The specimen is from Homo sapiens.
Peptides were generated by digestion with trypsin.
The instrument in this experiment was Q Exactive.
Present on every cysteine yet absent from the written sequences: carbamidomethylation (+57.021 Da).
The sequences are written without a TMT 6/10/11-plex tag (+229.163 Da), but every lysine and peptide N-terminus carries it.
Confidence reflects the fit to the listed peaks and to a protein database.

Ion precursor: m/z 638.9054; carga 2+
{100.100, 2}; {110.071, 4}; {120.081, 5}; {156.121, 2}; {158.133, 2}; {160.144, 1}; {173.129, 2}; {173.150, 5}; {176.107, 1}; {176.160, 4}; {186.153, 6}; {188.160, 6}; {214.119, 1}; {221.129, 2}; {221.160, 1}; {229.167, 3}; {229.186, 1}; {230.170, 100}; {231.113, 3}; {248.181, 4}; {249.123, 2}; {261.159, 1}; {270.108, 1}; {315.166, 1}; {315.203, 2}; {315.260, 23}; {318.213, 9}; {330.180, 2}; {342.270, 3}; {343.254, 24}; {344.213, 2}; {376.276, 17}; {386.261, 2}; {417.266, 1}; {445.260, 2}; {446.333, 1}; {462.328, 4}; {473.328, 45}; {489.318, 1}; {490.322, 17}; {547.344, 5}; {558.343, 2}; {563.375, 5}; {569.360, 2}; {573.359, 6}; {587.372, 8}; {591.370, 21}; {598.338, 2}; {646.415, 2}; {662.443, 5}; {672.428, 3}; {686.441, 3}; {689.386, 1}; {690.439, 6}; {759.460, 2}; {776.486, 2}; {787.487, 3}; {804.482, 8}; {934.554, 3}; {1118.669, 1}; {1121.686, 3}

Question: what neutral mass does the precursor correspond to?
Multiplying (m/z − 1.00728) by 2 gives a neutral mass of 1275.796 Da.

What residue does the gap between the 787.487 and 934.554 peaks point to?
The spacing of 147.067 matches phenylalanine (F), whose residue mass is 147.068.

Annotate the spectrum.
376.276 [y1 +K] | 473.328 [y2 +P] | 587.372 [y3 +N] | 686.441 [y4 +V] | 787.487 [y5 +T] | 934.554 [y6 +F] | 343.254 [b1 +I] | 490.322 [b2 +F] | 591.370 [b3 +T] | 690.439 [b4 +V] | 804.482 [b5 +N] | 569.360 [y3-H2O] | 573.359 [b3-H2O] | 672.428 [b4-H2O] | 315.260 [a1] | 462.328 [a2] | 563.375 [a3] | 662.443 [a4] | 776.486 [a5] | 214.119 [int. VN] | 221.129 [int. FT-CO] | 231.113 [int. FT-H2O] | 249.123 [int. FT] | 315.166 [int. TVN] | 120.081 [F immonium] | 230.170 [tag ion]

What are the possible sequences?
  IFTVNPK (prob. 0.99)

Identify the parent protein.
Phosphatidate phosphatase LPIN1 (LPIN1, Q14693), residues 818 to 824 (other genes whose proteins hold it: 1).